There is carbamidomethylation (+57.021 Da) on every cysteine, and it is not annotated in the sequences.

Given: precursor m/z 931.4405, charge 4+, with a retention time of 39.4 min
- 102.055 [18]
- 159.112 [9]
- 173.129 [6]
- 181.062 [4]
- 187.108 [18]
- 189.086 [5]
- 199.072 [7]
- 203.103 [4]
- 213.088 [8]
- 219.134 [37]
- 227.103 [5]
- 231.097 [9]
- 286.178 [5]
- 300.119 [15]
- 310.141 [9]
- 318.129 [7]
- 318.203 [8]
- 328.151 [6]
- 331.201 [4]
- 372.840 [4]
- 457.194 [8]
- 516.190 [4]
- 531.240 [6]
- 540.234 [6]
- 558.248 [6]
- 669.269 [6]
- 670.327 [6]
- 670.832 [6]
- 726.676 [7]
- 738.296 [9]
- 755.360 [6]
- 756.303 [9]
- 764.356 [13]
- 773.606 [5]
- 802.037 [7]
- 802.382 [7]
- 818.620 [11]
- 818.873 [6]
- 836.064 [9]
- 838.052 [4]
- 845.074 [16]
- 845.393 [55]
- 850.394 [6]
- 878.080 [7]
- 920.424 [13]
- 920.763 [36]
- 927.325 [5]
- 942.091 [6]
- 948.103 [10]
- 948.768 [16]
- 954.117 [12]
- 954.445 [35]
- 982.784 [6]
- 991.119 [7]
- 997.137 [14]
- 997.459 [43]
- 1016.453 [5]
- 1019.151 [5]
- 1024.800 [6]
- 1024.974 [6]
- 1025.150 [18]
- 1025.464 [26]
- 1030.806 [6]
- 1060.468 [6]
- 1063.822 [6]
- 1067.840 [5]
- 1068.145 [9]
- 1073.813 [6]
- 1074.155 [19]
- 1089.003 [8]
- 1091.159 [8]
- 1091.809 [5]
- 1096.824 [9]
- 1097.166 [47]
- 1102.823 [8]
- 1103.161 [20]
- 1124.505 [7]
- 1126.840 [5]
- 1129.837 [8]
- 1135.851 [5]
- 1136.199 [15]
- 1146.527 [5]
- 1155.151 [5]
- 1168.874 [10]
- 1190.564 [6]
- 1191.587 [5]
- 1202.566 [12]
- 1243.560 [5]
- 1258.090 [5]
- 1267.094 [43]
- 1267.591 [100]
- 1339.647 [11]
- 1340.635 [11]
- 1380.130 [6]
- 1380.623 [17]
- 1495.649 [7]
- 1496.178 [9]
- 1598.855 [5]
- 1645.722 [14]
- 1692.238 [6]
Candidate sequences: {"TSGIGDSRPPSFHPNVSSSHENLEPETETESVVSL": 0.90}
Chemical formula: C157H244N44O61
Monoisotopic mass: 3721.7344 Da
Precursor error: -0.4 ppm
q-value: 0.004
Neutral mass: 3721.733 Da
Peptide ends: one end was not made by the enzyme
Order taken from the database: T1-S2, G3-D6, S7-F12, P14-E21, P25-E26, S34-L35
Fragment matches:
219.134,y2 +SL
318.203,y3 +V
1190.564,y11
189.086,b2 +TS
531.240,b6
1202.566,b12
1339.647,b13 +H
670.327,b13++
1089.003,b21++
764.356,b22+++ +N
802.037,b23+++ +L
1267.094,b24++ +E
845.074,b24+++
1380.130,b26++ +PE
920.424,b26+++
954.117,b27+++ +T
997.137,b28+++ +E
1030.806,b29+++ +T
1073.813,b30+++ +E
1102.823,b31+++ +S
1135.851,b32+++ +V
1168.874,b33+++ +V
1258.090,b24-H2O++
286.178,SVV internal
300.119,TES-H2O internal
310.141,PET-H2O internal
318.129,TES internal
328.151,PET internal
457.194,EPET internal
102.055,immonium E
670.832,b13++ isotope
920.763,b26+++ isotope
954.445,b27+++ isotope
1074.155,b30+++ isotope
1103.161,b31+++ isotope
1267.591,b24++ isotope
1380.623,b26++ isotope

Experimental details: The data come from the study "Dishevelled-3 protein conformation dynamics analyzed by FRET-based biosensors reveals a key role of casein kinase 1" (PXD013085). The material is from Homo sapiens. Experimental condition: strain: HEK293; material: immunoprecipitated FLAG-DVL3 gel band from cells; genotype: FLAG-DVL3 overexpression; extract: TiO2 phosphopeptide enrichment; method: nanoLC-MS/MS DDA HCD, 65 min gradient. Proteolytic enzyme: trypsin. How were the ions fragmented? By HCD.